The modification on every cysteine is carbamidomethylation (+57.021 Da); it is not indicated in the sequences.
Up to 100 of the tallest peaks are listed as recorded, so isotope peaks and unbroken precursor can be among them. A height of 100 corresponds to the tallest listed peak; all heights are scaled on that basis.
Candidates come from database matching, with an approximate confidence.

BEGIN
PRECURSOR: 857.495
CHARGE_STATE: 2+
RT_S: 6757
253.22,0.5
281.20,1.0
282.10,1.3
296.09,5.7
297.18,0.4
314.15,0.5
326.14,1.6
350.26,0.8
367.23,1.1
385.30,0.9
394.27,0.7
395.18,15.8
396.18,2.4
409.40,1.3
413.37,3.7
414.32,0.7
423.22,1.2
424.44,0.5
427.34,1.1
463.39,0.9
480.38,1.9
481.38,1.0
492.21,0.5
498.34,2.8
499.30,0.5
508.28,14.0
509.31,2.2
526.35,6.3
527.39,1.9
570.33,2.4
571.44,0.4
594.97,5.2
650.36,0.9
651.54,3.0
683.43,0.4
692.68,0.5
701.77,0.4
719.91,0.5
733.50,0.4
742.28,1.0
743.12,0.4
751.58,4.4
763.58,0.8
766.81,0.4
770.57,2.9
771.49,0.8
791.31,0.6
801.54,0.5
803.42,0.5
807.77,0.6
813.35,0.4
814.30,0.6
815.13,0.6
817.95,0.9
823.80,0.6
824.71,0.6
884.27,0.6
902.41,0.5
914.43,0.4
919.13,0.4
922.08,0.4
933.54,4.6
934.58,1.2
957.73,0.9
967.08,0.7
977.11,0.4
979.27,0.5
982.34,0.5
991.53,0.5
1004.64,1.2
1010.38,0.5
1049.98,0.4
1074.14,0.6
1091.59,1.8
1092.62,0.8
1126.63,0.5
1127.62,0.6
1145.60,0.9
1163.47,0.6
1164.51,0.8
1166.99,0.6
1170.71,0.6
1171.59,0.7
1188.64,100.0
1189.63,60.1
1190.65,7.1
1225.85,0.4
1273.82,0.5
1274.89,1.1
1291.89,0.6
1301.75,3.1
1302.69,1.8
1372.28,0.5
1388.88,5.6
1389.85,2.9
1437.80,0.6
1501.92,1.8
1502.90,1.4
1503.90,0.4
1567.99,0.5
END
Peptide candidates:
1. LVLSIPSAYSIFYLK - almost certain, 99%
Elemental formula: C85H132N16O21 | Monoisotopic mass: 1712.9753 Da | Matched intensity: 79% | Cleavages seen: 7 of 14 | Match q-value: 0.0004 | Protein: P146 adhesin like-protein, p97 paralog (p146, Q5ZZM3) | Protein positions: 1146-1160 | Neutral mass: 1712.975 Da | Residues the ladder does not order: L1-V2, P6-A8, S10-I11, F12-K15
Fragment annotation: 570.33 y4, 770.57 y6, 933.54 y7, 1188.64 y10, 594.97 y10 2+, 1301.75 y11, 651.54 y11 2+, 1388.88 y12, 751.58 y13 2+, 413.37 b4, 526.35 b5, 395.18 b4-H2O, 508.28 b5-H2O, 498.34 a5, 396.18 b4-H2O 13C, 414.32 b4 13C, 509.31 b5-H2O 13C, 527.39 b5 13C, 571.44 y4 13C, 771.49 y6 13C, 934.58 y7 13C, 1189.63 y10 13C, 1302.69 y11 13C, 1389.85 y12 13C

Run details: Species in the dataset: Mesomycoplasma hyopneumoniae 232 and Mycoplasma feriruminatoris. Sample details: strain: 232; material: cells; medium: Hayflick medium without glucose with 0.5% sodium pyruvate; time: 48 h growth. Digestion of the proteins employed trypsin. The spectra come from LTQ Orbitrap Velos, and fragmentation was by CID. Fragment tolerance: 0.5 m/z.